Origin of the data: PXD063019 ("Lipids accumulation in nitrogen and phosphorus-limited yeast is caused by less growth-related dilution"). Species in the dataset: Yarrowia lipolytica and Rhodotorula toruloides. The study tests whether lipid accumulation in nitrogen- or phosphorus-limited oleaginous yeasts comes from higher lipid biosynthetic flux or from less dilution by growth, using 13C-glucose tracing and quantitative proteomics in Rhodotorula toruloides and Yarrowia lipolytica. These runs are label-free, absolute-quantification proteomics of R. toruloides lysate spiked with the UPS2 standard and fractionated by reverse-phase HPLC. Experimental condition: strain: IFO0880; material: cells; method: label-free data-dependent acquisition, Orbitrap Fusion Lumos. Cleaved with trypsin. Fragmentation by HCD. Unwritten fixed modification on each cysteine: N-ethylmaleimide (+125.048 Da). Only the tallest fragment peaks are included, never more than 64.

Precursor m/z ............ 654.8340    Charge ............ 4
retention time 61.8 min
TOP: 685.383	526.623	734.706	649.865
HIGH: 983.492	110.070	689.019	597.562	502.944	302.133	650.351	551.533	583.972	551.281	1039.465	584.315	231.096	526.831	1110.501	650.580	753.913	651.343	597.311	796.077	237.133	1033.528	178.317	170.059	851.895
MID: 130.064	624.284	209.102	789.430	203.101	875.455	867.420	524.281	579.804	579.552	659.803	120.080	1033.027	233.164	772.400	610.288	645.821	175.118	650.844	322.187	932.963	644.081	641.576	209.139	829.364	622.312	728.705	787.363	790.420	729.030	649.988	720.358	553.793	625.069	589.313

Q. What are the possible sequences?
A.
  TEALHVTDGDAHAMDVAVLERPLR (high, 99%)

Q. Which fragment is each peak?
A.
  110.070 imm(H)
  175.118 y1
  203.101 a2
  209.102 int. AH
  209.139 int. HV-CO
  231.096 b2
  237.133 int. HV
  302.133 b3
  322.187 int. ALH
  502.944 y13 3+
  526.623 y14 3+
  526.831 y9 2+
  579.552 y21 4+
  579.804 y21 4+ isotope
  583.972 y16 3+
  597.311 y22 4+
  597.562 y22 4+ isotope
  622.312 y17 3+
  624.284 b12 2+
  649.865 y11 2+
  650.580 parent-NH3 4+
  651.343 b6
  659.803 b13 2+
  685.383 y12 2+
  689.019 y19 3+
  734.706 y20 3+
  753.913 y13 2+
  772.400 y21 3+
  789.430 y14 2+
  796.077 y22 3+
  867.420 b8
  875.455 y16 2+
  932.963 y17 2+
  983.492 y18 2+
  1033.027 y19 2+
  1033.528 y19 2+ isotope
  1039.465 b10
  1110.501 b11